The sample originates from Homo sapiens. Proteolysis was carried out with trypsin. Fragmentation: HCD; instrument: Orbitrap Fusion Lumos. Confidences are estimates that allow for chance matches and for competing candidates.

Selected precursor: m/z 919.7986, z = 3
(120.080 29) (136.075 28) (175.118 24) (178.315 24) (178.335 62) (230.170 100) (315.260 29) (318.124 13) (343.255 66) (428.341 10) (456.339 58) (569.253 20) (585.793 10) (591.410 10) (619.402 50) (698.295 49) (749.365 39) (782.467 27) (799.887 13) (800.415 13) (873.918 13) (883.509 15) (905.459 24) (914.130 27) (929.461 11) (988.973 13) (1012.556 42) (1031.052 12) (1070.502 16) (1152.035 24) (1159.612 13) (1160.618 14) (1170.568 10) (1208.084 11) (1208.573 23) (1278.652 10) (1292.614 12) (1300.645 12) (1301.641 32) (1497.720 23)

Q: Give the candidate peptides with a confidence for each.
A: (tmt)-LLYYTEFTPTEK(tmt)DEYAC(cam)R
Confidence: 99%
Other possibilities: -

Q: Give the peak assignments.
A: 120.080 [imm(F)], 136.075 [imm(Y)], 175.118 [y(1)], 230.170 [whole tag], 315.260 [a(1)], 318.124 [y(2)-NH3], 343.255 [b(1)], 428.341 [a(2)], 456.339 [b(2)], 569.253 [y(4)], 585.793 [y(7)++], 591.410 [a(3)], 619.402 [b(3)], 698.295 [y(5)], 749.365 [y(10)++], 782.467 [b(4)], 799.887 [y(11)++], 883.509 [b(5)], 914.130 [parent-NH3+++], 1012.556 [b(6)], 1159.612 [b(7)], 1160.618 [b(7) M+1], 1170.568 [y(7)], 1208.084 [y(17)++], 1497.720 [y(10)]

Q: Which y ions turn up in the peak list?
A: y1, y4, y5, y7, y10, y11 and y17.

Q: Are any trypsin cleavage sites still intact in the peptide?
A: 1, namely after K12.